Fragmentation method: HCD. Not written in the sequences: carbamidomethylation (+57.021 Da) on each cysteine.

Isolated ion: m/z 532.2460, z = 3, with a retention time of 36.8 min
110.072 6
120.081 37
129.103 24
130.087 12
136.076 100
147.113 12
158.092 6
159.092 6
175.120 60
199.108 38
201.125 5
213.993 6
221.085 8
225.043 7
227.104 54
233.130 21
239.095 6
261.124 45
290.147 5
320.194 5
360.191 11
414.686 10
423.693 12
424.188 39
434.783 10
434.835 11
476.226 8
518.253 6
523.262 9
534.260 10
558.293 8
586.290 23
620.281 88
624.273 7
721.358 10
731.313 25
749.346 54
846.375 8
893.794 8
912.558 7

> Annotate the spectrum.
y1 (175.120), y2 (290.147), y3 (476.226), y5 (620.281), y7 (846.375), y7++ (423.693), b5 (586.290), b6 (749.346), y1-NH3 (158.092), y6-H2O (731.313), y7-H2O++ (414.686), a5 (558.293), a6 (721.358), int PE-CO (199.108), int PE (227.104), int PY-CO (233.130), int PY (261.124), int PYY (424.188), immonium Y (136.076), immonium W (159.092)

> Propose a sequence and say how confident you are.
VPEPYYPESGWDR, firm, 99%

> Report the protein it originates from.
Complex I assembly factor TIMMDC1, mitochondrial (TIMMDC1, Q9NPL8), residues 45 to 57.